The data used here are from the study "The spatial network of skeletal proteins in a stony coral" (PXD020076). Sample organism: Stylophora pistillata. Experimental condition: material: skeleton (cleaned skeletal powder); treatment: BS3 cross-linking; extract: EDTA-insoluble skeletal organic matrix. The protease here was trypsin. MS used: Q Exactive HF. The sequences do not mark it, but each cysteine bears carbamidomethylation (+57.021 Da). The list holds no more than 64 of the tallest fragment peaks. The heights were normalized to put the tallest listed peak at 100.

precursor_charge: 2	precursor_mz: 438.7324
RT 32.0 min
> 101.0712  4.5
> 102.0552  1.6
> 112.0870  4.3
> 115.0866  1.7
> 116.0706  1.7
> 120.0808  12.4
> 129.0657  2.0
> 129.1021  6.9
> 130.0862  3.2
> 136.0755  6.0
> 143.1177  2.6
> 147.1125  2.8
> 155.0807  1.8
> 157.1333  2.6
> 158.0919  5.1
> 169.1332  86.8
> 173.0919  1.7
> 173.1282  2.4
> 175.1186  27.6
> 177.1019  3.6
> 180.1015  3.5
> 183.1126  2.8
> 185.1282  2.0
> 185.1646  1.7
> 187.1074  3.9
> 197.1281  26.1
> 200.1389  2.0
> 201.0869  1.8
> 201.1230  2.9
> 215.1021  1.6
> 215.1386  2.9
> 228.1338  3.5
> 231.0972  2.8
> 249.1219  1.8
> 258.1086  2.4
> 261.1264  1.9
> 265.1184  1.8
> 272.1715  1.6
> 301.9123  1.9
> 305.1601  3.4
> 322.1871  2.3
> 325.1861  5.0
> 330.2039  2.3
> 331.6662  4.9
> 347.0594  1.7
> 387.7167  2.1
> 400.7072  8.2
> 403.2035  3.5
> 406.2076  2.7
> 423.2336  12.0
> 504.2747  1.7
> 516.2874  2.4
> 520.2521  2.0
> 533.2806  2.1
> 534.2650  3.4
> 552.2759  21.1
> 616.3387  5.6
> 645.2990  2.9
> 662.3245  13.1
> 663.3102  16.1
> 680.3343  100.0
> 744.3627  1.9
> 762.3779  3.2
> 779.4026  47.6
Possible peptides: {"PVQETFR": "99%"}
Molecular formula: C39H61N11O12
Monoisotopic mass: 875.4501 Da
Error: +0.1 ppm
Bond coverage: 6 of 6
Taxon: Stylophora pistillata
Residues the ladder does not order: none
Fragment annotation: Imm-Q (101.0712), Imm-E (102.0552), Imm-R-NH3 (112.0870), Imm-F (120.0808), y1-NH3 (158.0919), a2 (169.1332), y1 (175.1186), b2 (197.1281), internal VQ-CO (200.1389), internal VQ (228.1338), internal ET (231.0972), internal TF (249.1219), internal QE (258.1086), y2-NH3 (305.1601), y2 (322.1871), b3 (325.1861), y5-H2O 2+ (331.6662), y3-NH3 (406.2076), y3 (423.2336), y4-H2O (534.2650), y4 (552.2759), y5-H2O (662.3245), y5-NH3 (663.3102), y5 (680.3343), y6-NH3 (762.3779), y6 (779.4026)